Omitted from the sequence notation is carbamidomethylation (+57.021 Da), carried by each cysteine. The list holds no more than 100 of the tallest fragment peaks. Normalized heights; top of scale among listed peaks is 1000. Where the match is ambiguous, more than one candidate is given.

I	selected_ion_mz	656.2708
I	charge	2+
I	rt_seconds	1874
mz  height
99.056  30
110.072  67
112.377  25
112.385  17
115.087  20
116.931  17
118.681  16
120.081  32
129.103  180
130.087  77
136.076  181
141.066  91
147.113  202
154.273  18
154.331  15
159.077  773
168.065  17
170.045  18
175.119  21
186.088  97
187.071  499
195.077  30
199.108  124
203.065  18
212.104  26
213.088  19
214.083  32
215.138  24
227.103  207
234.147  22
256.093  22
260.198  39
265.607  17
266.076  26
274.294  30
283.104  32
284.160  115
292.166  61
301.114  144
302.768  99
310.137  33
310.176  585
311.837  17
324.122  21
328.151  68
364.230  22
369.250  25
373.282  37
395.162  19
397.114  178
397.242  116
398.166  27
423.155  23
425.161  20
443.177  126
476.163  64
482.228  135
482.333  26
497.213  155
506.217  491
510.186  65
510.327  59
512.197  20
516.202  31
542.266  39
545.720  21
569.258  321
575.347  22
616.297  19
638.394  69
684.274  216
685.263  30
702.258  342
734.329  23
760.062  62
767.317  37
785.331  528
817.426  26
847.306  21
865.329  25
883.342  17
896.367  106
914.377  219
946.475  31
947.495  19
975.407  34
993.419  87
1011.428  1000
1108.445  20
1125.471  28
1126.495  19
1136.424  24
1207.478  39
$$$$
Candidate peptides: {"DANPETDSGDYK": "very strong, 99%"}
Elemental formula: C53H78N14O25; Theoretical neutral mass: 1310.5263 Da; Precursor mass error: +0.6 ppm; Share of listed intensity explained: 72%; Cleavages seen: 8 of 11; Species: Drosophila melanogaster
What each peak is: y1 147.11; y2 310.18; y4 482.23; y5 569.26; y7 785.33; y8 914.38; y9 1011.43; y9²⁺ 506.22; y10 1125.47; b2 187.07; b3 301.11; b4 398.17; y1-H2O 129.10; y1-NH3 130.09; y2-H2O 292.17; y7-H2O 767.32; y8-H2O 896.37; y9-H2O 993.42; y9-H2O²⁺ 497.21; y10-NH3 1108.45; b3-H2O 283.10; b5-NH3 510.19; a2 159.08; internal AN 186.09; internal PE-CO 199.11; internal DS 203.07; internal NP 212.10; internal PE 227.10; internal PET-H2O 310.14; internal PET 328.15; internal SGDY 423.16; internal PETD 443.18; immonium Y 136.08

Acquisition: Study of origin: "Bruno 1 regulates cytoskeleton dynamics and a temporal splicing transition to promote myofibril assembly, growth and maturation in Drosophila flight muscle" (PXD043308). Sample organism: Drosophila melanogaster. Recorded for this sample: material: flight muscle. enzyme=trypsin. Peptides were fragmented with HCD and the spectra were recorded on Q Exactive HF.